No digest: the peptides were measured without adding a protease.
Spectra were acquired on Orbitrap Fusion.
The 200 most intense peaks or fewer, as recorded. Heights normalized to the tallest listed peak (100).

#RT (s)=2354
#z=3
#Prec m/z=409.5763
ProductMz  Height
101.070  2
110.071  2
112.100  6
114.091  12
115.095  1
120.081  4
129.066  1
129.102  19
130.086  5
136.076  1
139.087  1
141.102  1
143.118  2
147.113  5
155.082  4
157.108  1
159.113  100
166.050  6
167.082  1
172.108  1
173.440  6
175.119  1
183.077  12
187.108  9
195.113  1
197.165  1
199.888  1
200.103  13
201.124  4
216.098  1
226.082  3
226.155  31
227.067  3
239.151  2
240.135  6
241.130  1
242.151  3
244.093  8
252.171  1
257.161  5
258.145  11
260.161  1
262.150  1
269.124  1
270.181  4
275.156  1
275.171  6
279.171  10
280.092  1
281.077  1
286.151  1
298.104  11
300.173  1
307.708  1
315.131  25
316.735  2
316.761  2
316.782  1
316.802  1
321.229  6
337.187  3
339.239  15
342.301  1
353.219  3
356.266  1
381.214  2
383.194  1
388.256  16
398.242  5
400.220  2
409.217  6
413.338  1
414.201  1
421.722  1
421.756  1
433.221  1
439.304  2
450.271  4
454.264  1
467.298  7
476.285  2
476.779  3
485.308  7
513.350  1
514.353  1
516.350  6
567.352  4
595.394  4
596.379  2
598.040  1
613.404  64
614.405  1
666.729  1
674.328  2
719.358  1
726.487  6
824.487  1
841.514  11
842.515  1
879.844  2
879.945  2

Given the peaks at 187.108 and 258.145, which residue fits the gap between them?
Between the peaks lies a gap of 71.037, matching alanine (A), for which the residue mass is 71.037.

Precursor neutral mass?
1225.707 Da, the result of (m/z minus 1.00728) times 3.

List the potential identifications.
{"SVAQDIPKLQK": "firm, 99%"}

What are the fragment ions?
159.113 a2, 613.404 y5, 226.155 internal PK, 315.131 internal AQD, 129.102 y1-H2O, 388.256 y3, 339.239 internal IPK, 200.103 internal AQ, 841.514 y7, 258.145 b3, 187.108 b2, 244.093 internal QD, 467.298 internal PKLQ, 240.135 b3-H2O, 275.171 y2, 726.487 y6, 516.350 y4, 147.113 y1, 130.086 y1-NH3, 257.161 y2-H2O, 242.151 internal LQ, 476.779 b9^2, 596.379 y5-NH3, 101.070 imm(Q), 476.285 y8-H2O^2, 824.487 y7-NH3, 172.108 internal AQ-CO, 454.264 internal DIPK, 216.098 internal QD-CO, 414.201 internal VAQD, 842.515 y7 isotope, 614.405 y5 isotope

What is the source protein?
Dual specificity protein phosphatase 3 (DUSP3, P51452), residues 43 to 53.

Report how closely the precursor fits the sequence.
Against the calculated m/z of 409.5750, the error is +3.3 ppm.

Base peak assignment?
For m/z 159.113, the assignment is a2: the first 2 residues (SV), charge 1+, minus CO.